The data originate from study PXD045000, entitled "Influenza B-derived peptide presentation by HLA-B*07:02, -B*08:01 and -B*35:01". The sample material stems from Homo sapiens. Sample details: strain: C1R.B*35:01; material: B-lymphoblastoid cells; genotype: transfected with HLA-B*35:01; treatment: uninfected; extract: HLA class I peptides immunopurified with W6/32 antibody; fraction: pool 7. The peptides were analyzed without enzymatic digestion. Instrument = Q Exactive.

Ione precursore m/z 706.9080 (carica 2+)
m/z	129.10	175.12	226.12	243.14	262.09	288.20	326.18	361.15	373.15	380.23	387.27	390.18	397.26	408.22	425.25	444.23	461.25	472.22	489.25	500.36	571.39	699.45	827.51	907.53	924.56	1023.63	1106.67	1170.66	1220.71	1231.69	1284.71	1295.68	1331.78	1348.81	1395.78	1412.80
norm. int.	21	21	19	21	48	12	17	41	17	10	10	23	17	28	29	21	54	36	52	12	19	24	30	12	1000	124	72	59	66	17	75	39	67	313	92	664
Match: KNM[+15.9949]VPQQALVIR (confident, 99%)
Elemental formula: C61H109N19O17S
Share of listed intensity explained: 80%
Bond coverage: 11 of 11
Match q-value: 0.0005
Interpreted peaks:
924.56,y8
1412.80,precursor
1023.63,y9
1284.71,y11
1106.67,y10-CH4SO
1220.71,y11-CH4SO
1170.66,y10
461.25,a4
489.25,b4
262.09,int(NM[+15.9949])
361.15,int(NM[+15.9949]V)
472.22,b4-NH3
827.51,y7
425.25,b4-CH4SO
699.45,y6
390.18,b3
243.14,b2
175.12,y1
571.39,y5
226.12,b2-NH3
373.15,b3-NH3
326.18,b3-CH4SO
907.53,y8-NH3
500.36,y4
288.20,y2
387.27,y3